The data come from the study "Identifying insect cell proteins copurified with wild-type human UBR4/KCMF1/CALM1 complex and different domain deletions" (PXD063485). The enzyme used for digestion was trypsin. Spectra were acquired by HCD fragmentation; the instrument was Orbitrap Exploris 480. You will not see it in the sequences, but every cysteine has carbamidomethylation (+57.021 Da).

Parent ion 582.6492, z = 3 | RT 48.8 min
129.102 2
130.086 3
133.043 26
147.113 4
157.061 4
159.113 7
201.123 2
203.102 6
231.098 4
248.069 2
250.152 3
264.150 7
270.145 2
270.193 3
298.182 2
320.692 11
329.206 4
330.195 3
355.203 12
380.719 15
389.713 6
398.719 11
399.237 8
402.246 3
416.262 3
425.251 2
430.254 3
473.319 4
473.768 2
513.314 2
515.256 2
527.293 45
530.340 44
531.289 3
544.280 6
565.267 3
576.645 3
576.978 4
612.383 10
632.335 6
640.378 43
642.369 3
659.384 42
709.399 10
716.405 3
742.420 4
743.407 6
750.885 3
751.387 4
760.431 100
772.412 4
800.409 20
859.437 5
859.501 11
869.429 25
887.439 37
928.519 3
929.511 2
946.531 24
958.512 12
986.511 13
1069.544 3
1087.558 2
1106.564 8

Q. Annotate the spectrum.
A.
- y1-H2O, 129.102
- y1-NH3, 130.086
- imm(C(cam)), 133.043
- y1, 147.113
- VT internal, 201.123
- TE-CO internal, 203.102
- TE internal, 231.098
- CS internal, 248.069
- b4²⁺, 264.150
- b2, 270.193
- b5²⁺, 320.692
- y6²⁺, 330.195
- y7²⁺, 380.719
- b3, 399.237
- y8²⁺, 430.254
- y4, 473.319
- y9²⁺, 473.768
- y5-NH3, 513.314
- b4, 527.293
- y5, 530.340
- b9²⁺, 544.280
- precursor-H2O³⁺, 576.645
- precursor-NH3³⁺, 576.978
- a5, 612.383
- b5, 640.378
- y6, 659.384
- y7-H2O, 742.420
- y7-NH3, 743.407
- b13²⁺, 750.885
- b13²⁺ M+1, 751.387
- y7, 760.431
- a6, 772.412
- b6, 800.409
- y8, 859.501
- b7-H2O, 869.429
- b7, 887.439
- y9-H2O, 928.519
- y9-NH3, 929.511
- y9, 946.531
- a8, 958.512
- b8, 986.511
- b9-H2O, 1069.544
- b9, 1087.558
- y10, 1106.564

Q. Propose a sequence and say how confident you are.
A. RLEQLCSVTEGARVK - very strong, 99%